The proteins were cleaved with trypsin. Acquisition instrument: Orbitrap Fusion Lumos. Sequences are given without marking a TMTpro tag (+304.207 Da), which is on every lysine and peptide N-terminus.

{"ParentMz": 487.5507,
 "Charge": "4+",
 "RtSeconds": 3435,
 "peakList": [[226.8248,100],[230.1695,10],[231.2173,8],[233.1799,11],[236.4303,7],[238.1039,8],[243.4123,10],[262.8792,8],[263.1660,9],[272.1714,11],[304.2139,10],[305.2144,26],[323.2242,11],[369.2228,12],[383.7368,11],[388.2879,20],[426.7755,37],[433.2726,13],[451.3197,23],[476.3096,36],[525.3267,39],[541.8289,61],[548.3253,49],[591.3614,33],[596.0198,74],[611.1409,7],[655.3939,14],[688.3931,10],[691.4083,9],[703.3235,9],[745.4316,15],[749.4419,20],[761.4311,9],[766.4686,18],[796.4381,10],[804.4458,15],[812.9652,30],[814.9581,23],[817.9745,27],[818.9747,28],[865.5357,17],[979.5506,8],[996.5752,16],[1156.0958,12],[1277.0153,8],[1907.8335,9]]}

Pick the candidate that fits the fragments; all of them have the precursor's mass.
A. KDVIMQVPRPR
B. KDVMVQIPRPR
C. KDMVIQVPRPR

B, i.e. KDVMVQIPRPR. A count of matched b and y ions gives 7 for A, 14 for B and 8 for C.

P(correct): 99%
Peaks accounted for: [(263.1660, "y4^2"), (272.1714, "y2"), (305.2144, "tag ion"), (383.7368, "y6^2"), (426.7755, "b2^2"), (433.2726, "y7^2"), (476.3096, "b3^2"), (525.3267, "y4"), (541.8289, "b4^2"), (548.3253, "y9^2"), (591.3614, "b5^2"), (655.3939, "b6^2"), (749.4419, "y6-NH3"), (766.4686, "y6"), (865.5357, "y7"), (979.5506, "y8-NH3"), (996.5752, "y8")]